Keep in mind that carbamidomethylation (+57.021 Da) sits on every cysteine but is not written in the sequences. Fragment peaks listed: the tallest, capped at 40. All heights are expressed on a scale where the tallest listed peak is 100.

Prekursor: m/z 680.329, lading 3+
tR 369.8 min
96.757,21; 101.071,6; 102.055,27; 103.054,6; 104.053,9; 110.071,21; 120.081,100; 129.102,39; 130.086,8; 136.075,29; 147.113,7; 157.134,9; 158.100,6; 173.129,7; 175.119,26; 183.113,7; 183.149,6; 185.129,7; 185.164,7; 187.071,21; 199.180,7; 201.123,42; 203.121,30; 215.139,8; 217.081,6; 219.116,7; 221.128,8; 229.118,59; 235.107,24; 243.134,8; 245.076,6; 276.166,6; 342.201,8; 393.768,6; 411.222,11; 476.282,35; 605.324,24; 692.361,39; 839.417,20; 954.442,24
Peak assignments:
mz,ion
175.119,y1 +R
276.166,y2 +T
476.282,y4 +SL
605.324,y5 +E
692.361,y6 +S
839.417,y7 +F
954.442,y8 +D
229.118,b2 +VE
342.201,b3 +I
201.123,a2
187.071,internal-GE
215.139,internal-LT
217.081,internal-ES
235.107,internal-FS
243.134,internal-EI
245.076,internal-ED
102.055,immonium E
120.081,immonium F
What it could be:
- VEIESLLDGEDFSESLTR: 99%
Modified residues: none | Matched intensity: 65% | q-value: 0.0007 | Neutral mass: 2037.965 Da

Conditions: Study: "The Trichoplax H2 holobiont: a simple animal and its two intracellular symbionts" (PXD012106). organism=Trichoplax sp. H2. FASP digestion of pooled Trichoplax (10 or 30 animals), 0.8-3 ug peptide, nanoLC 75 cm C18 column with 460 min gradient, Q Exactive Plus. Conditions of this sample: material: whole animals. For digestion, trypsin was used. Tandem mass spectra were obtained by HCD.